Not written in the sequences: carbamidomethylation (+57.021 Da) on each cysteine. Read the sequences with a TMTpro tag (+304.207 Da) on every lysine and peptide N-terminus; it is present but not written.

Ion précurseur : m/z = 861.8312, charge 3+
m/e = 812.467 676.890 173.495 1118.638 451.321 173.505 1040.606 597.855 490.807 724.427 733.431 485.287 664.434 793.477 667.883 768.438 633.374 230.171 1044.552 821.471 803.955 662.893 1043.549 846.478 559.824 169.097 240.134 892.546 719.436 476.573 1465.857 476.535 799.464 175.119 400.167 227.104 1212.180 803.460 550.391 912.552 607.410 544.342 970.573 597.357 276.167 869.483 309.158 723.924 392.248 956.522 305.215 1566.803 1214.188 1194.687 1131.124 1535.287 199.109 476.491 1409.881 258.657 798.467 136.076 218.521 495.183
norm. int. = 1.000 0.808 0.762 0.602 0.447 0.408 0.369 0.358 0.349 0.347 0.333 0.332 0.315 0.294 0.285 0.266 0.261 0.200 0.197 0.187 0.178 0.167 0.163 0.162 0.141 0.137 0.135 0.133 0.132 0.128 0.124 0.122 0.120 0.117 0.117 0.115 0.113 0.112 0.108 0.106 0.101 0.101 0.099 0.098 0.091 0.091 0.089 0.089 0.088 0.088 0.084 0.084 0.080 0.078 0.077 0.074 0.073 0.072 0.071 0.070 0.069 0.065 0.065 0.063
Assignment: GKADVDASLPEVEGGVK
Conf.: 0.99
Close rivals: -
Molecular formula: C95[13C]21H194N22[15N]6O36
Calculated monoisotopic mass: 2582.4737 Da
Error: -0.8 ppm
Matched intensity: 43%
Cleavages seen: 11 of 16
Measured neutral mass: 2582.472 Da
Explained peaks: 676.890 is b8^2+; 1118.638 is y8; 451.321 is y1; 597.855 is b6^2+; 490.807 is b4^2+; 724.427 is b9-H2O^2+; 733.431 is b9^2+; 664.434 is y4; 793.477 is y5; 667.883 is b8-H2O^2+; 633.374 is b7^2+; 846.478 is b11^2+; 559.824 is y8^2+; 892.546 is y6; 1465.857 is b9; 227.104 is internal PE; 550.391 is y2; 607.410 is y3; 305.215 is intact tag; 199.109 is internal PE-CO

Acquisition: Sample from Mus musculus. Digestion enzyme: trypsin. MS instrument: Orbitrap Fusion | fragmentation: HCD.